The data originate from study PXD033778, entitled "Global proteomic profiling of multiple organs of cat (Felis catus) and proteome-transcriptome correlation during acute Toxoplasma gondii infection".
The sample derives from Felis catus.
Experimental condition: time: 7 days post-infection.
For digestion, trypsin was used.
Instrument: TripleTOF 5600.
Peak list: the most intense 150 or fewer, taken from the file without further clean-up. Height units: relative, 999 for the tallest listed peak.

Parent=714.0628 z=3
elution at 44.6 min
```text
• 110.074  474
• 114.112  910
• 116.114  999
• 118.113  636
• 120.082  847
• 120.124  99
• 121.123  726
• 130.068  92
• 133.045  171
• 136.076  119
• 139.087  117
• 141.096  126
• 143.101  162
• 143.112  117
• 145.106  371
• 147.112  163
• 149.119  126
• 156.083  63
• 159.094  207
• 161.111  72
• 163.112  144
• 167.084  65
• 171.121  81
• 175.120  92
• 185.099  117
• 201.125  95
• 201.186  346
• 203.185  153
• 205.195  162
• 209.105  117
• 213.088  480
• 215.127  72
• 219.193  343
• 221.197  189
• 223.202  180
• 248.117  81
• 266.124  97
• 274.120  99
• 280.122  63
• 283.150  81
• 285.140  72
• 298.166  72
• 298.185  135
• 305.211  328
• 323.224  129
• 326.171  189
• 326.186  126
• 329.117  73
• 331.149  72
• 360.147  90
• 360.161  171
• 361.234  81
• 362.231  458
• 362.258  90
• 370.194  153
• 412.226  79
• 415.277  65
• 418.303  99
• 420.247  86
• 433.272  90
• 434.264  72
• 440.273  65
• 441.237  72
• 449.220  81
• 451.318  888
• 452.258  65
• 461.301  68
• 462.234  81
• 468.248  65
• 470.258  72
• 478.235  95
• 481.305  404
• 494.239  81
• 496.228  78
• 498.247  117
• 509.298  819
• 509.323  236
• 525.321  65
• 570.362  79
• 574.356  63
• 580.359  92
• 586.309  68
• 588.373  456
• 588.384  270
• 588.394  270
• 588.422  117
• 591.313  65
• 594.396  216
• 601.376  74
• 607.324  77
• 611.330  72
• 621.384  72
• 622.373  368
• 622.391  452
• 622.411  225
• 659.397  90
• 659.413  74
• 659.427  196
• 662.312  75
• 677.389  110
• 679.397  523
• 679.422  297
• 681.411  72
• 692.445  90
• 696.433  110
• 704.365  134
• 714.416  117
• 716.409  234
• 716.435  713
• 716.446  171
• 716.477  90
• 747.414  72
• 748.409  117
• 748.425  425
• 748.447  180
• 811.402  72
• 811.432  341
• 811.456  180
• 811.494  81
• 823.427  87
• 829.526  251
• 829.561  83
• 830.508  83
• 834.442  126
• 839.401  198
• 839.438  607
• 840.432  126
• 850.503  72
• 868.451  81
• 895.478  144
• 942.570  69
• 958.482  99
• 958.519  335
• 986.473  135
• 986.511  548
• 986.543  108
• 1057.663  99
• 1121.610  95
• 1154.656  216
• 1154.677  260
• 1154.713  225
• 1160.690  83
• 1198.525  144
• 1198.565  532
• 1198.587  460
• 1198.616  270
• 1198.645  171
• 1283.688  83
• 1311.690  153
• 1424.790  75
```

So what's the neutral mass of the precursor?
Using (m/z − 1.00728) × 3, the mass is 2139.167 Da.

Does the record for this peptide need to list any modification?
Yes, the peptide is modified: an iTRAQ 8-plex tag on the N-terminus, carbamidomethylation on C5 and an iTRAQ 8-plex tag on K14.

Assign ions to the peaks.
451.318 [y1]; 588.373 [y2]; 659.427 [y3]; 716.435 [y4]; 829.526 [y5]; 1154.677 [y8]; 362.231 [b1]; 509.298 [b2]; 622.391 [b3]; 679.397 [b4]; 839.438 [b5]; 986.511 [b6]; 1198.587 [b8]; 1311.690 [b9]; 570.362 [y2-H2O]; 481.305 [a2]; 594.396 [a3]; 266.124 [int. GAH]; 326.171 [int. PDI]; 110.074 [immonium H]; 133.045 [immonium C(cam)]; 305.211 [intact tag]; 114.112 [reporter]; 116.114 [reporter]; 118.113 [reporter]

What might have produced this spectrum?
[iTRAQ8plex]-GFLGC[Carbamidomethyl]FPDIIGAHK[iTRAQ8plex]
Reliability: 0.99